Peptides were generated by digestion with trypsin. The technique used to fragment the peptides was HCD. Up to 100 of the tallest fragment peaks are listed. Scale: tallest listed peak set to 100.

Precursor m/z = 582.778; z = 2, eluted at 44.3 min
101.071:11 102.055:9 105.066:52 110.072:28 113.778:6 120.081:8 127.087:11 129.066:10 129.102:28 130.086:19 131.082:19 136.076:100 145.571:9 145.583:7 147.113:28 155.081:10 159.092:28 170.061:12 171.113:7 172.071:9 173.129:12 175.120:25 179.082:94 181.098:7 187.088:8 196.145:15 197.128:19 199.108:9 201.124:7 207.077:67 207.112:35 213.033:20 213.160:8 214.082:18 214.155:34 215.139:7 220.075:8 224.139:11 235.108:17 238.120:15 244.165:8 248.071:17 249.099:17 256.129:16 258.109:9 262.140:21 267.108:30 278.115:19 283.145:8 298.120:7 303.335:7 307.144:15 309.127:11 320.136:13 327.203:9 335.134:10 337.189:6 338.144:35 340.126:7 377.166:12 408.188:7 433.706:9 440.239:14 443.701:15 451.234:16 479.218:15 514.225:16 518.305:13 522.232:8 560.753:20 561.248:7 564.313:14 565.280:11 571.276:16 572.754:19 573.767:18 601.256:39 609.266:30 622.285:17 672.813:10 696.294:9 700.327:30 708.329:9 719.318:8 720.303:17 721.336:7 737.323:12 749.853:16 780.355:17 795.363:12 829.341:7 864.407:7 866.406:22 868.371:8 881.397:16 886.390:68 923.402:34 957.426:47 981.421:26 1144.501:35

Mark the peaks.
101.07: a1 | 129.10: y1-H2O | 130.09: y1-NH3 | 147.11: y1 | 159.09: immonium W | 214.16: a2 | 224.14: b2-H2O | 307.14: y2 | 408.19: y3 | 522.23: y4 | 573.77: prec-H2O^2 | 609.27: y5 | 719.32: y6-H2O | 720.30: y6-NH3 | 737.32: y6 | 923.40: y7

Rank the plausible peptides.
QIWQSNTC[Carbamidomethyl]K
ID confidence: near certain

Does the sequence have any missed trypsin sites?
Zero.